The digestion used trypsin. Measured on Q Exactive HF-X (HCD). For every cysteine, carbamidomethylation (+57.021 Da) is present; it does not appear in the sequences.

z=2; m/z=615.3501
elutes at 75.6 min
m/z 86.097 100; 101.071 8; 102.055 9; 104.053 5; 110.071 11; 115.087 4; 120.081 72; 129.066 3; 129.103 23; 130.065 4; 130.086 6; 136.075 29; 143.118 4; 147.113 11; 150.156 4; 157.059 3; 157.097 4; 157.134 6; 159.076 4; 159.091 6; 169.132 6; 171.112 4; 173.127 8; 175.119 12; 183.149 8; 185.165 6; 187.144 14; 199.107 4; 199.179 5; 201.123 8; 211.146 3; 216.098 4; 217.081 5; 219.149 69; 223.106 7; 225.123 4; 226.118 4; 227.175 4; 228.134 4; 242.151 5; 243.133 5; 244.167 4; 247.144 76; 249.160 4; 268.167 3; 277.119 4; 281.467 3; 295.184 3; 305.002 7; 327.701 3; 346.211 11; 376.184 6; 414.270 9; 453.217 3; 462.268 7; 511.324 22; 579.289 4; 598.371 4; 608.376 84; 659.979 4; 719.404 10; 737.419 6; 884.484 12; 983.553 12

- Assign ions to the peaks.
  y1 = 147.113, y4 = 414.270, y5 = 511.324, y6 = 608.376, y7 = 737.419, y8 = 884.484, y9 = 983.553, b2 = 247.144, b3 = 346.211, y1-18 = 129.103, y1-17 = 130.086, y7-18 = 719.404, a2 = 219.149, GI-28 internal = 143.118, GI internal = 171.112, PGI internal = 268.167, FE internal = 277.119, VFE internal = 376.184, PPPGI internal = 462.268, L/I immonium = 86.097, E immonium = 102.055, F immonium = 120.081

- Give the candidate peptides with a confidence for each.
  1. VFVFEPPPGIK: 0.99

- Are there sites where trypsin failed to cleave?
  No missed sites.

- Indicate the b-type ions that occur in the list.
  b2 and b3.